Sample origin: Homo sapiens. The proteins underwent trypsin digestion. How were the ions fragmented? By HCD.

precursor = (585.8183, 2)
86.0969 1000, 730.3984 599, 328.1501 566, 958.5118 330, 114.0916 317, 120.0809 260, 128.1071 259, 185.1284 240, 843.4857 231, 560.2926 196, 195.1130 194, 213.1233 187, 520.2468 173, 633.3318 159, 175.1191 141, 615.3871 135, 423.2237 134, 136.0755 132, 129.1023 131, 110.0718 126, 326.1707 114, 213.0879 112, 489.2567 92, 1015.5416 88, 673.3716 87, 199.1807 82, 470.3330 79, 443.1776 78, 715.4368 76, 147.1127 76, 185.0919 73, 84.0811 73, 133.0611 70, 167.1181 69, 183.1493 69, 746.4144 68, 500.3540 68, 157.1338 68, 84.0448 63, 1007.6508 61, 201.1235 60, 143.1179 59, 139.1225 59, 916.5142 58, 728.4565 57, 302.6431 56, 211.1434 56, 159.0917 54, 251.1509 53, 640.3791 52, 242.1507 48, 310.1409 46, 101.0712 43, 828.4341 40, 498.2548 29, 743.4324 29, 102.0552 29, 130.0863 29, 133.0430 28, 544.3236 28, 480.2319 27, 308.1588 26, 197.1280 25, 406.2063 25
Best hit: (ac)-VADIGLAAWGR [99%]
Elemental formula: C53H83N15O15; Monoisotopic mass: 1169.6193 Da; Precursor error: +2.3 ppm; Share of listed intensity explained: 56%; From protein: Adenosylhomocysteinase (AHCY, P23526); Position in protein: 9-19; Species: Homo sapiens; Neutral mass: 1169.622 Da; Order not fixed by the main ion series: V1-A2, A8-G10
Annotation:
86.0969 1000 "imm L/I", 730.3984 599 "y7", 328.1501 566 "b3", 958.5118 330 "y9", 114.0916 317 "a1", 120.0809 260 "n/a", 128.1071 259 "n/a", 185.1284 240 "a2", 843.4857 231 "y8", 560.2926 196 "y5", 195.1130 194 "b2-18", 213.1233 187 "b2", 520.2468 173 "n/a", 633.3318 159 "n/a", 175.1191 141 "y1", 615.3871 135 "n/a", 423.2237 134 "b4-18", 136.0755 132 "n/a", 129.1023 131 "n/a", 110.0718 126 "n/a", 326.1707 114 "n/a", 213.0879 112 "n/a", 489.2567 92 "y4", 1015.5416 88 "n/a", 673.3716 87 "y6", 199.1807 82 "n/a", 470.3330 79 "n/a", 443.1776 78 "n/a", 715.4368 76 "n/a", 147.1127 76 "n/a", 185.0919 73 "n/a", 84.0811 73 "n/a", 133.0611 70 "n/a", 167.1181 69 "n/a", 183.1493 69 "n/a", 746.4144 68 "n/a", 500.3540 68 "n/a", 157.1338 68 "n/a", 84.0448 63 "n/a", 1007.6508 61 "n/a", 201.1235 60 "n/a", 143.1179 59 "n/a", 139.1225 59 "n/a", 916.5142 58 "n/a", 728.4565 57 "n/a", 302.6431 56 "n/a", 211.1434 56 "n/a", 159.0917 54 "imm W", 251.1509 53 "n/a", 640.3791 52 "n/a", 242.1507 48 "int(GLA)", 310.1409 46 "b3-18", 101.0712 43 "n/a", 828.4341 40 "n/a", 498.2548 29 "b5", 743.4324 29 "n/a", 102.0552 29 "n/a", 130.0863 29 "n/a", 133.0430 28 "n/a", 544.3236 28 "n/a", 480.2319 27 "n/a", 308.1588 26 "n/a", 197.1280 25 "n/a", 406.2063 25 "n/a"